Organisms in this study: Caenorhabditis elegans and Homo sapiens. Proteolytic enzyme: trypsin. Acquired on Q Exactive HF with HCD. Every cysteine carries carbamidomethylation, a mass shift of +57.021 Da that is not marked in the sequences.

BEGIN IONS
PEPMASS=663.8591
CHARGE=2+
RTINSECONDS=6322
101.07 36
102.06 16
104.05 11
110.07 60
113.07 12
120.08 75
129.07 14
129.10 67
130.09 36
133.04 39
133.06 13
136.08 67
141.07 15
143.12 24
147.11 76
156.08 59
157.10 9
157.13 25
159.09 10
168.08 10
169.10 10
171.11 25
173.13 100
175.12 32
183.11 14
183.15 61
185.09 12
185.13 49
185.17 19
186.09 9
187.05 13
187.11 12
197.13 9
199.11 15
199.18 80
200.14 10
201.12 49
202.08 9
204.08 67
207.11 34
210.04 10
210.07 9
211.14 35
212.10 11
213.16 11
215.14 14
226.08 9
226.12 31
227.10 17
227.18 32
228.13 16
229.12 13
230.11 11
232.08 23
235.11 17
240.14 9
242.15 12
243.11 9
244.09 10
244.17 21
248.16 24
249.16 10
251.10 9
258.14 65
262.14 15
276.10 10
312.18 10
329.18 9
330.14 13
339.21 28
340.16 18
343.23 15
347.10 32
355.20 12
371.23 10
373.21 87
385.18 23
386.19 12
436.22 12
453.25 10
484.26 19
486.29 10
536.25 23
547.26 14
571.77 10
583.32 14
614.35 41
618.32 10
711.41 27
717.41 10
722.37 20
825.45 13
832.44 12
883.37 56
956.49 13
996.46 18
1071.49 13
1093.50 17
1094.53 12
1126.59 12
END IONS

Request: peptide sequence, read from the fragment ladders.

With m/z 663.8591 and charge 2+, the precursor has a neutral mass of 1325.704 Da.

y ions in order from the C-terminus, measured from water plus a proton (19.018):
y1 147.11: +128.09 = K
y3 373.21: +226.10 = a gap, perhaps E + P
y4 486.29: +113.08 = L/I
y5 614.35: +128.06 = Q
y6 711.41: +97.06 = P
y7 825.45: +114.04 = N
y8 956.49: +131.04 = M
y10 1126.59: +170.10 = a gap, perhaps A + V, or G + L/I
MH+ exceeds the last y ion by 200.12, corresponding to a gap, perhaps L/I + S, or T + V

b series, read from the N-terminus, beginning at a proton (1.007):
b2 201.12: +200.11 = a gap, perhaps L/I + S, or T + V
b3 258.14: +57.02 = G
b4 371.23: +113.09 = L/I

What the steps support is (200.11 Da)GLMNPQL(226.10 Da)K; they leave the rest open. I and L are not distinguished.

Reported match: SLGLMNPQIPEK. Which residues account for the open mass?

The gap of 200.11 is SL, calculated 200.116.
The gap of 226.10 is PE, calculated 226.095.
Total: 1325.701 Da calculated, 1325.704 Da from the precursor.

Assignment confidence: almost certain
Peak assignments:
imm. Q 101.07
imm. E 102.06
imm. M 104.05
y1-H2O 129.10
y1-NH3 130.09
y1 147.11
a2 173.13
b2-H2O 183.11
b2 201.12
b3-H2O 240.14
b3 258.14
internal PQI 339.21
internal NPQ 340.16
a4 343.23
y3-H2O 355.20
b4 371.23
y3 373.21
internal NPQI 453.25
b5-H2O 484.26
y4 486.29
y5 614.35
y6 711.41
y7 825.45
y8 956.49
y10 1126.59